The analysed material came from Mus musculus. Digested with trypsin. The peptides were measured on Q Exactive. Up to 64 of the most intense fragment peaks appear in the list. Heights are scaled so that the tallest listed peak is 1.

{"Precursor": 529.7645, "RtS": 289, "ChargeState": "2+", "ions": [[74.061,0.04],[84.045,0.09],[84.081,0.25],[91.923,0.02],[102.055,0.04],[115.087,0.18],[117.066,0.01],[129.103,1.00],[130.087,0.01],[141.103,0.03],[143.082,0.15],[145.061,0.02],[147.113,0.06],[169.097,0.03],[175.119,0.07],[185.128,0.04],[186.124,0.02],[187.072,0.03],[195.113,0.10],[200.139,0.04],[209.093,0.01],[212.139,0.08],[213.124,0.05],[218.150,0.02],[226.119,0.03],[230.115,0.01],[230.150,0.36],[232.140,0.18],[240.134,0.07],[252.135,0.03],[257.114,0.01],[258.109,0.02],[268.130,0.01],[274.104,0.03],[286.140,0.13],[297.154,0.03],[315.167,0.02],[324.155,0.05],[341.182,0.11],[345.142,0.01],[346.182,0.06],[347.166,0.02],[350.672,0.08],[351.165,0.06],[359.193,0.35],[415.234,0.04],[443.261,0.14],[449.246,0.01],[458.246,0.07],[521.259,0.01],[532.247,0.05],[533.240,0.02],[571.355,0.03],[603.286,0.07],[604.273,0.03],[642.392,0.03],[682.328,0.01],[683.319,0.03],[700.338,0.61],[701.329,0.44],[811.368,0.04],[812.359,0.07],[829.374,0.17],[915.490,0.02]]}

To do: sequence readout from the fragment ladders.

Converting the precursor at m/z 529.7645 (2+) to neutral mass gives 1057.514 Da.

From a start of water plus a proton (19.018), the y ions read from the C-terminal end:
y1 175.119: +156.101 = R
y2 232.140: +57.021 = G
y3 346.182: +114.042 = N
y ion 532.247: +186.065 = possibly W, or A + D, or E + G
y ion 603.286: +71.039 = A
y ion 700.338: +97.052 = P
y ion 829.374: +129.036 = E
Going from the last y ion to the whole peptide (MH+): 229.15 = possibly K + T

We read the b series from the N-terminus, starting from a proton (1.007):
b2 230.150: +229.143 = possibly K + T
b3 359.193: +129.043 = E

Reading, N- to C-terminus: <229.143>EPA<186.065>NGR (unresolved stretches are given as masses).

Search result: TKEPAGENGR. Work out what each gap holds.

Gap 229.143 -> TK (229.143)
Gap 186.065 -> GE (186.064)
Calculated mass 1057.515 Da; observed 1057.514 Da.

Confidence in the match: confident
Explained peaks: 74.06 a1; 84.05 imm(E-H2O); 84.08 imm(K-NH3); 102.06 imm(E); 141.10 int(PA-CO); 169.10 int(PA); 175.12 y1; 187.07 int(GE); 212.14 b2-H2O; 213.12 b2-NH3; 226.12 int(PAG); 230.15 b2; 232.14 y2; 258.11 int(AGE); 341.18 b3-H2O; 346.18 y3; 350.67 y7(2+); 359.19 b3; 532.25 y5; 603.29 y6; 682.33 y7-H2O; 700.34 y7; 811.37 y8-H2O; 812.36 y8-NH3; 829.37 y8